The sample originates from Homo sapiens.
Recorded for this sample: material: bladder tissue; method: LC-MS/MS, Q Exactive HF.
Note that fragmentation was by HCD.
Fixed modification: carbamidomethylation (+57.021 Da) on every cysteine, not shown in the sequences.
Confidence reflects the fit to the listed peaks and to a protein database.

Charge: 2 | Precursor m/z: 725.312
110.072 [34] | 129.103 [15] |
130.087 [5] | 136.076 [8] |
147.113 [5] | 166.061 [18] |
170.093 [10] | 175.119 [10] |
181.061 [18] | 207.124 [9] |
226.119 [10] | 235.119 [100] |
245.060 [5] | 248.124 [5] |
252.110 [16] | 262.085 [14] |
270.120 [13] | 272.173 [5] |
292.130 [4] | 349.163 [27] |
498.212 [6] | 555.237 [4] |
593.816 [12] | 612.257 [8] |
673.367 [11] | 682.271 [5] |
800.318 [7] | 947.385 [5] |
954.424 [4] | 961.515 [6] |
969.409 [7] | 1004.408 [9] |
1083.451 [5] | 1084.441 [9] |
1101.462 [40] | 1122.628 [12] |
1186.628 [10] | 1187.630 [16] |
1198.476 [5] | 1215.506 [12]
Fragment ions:
y2 +HN 270.120
y4 +PM 498.212
y5 +G 555.237
y6 +G 612.257
y8 +GM 800.318
y9 +F 947.385
y10 +G 1004.408
y11 +P 1101.462
y12 +N 1215.506
b2 +PH 235.119
b3 +N 349.163
y2-H2O 252.110
y11-NH3 1084.441
y12-NH3 1198.476
a2 207.124
immonium H 110.072
Call: PHNPGFGMGGPMHN (prob. 0.99)
Chemical formula: C62H88N20O17S2; Theoretical neutral mass: 1448.6078 Da; Protein: Interleukin enhancer-binding factor 3 (ILF3, Q12906); Protein positions: 618-631; Protein's organism: Homo sapiens; Neutral mass: 1448.609 Da; Stretches of unproven order: P1-H2, G7-M8, P11-M12, H13-N14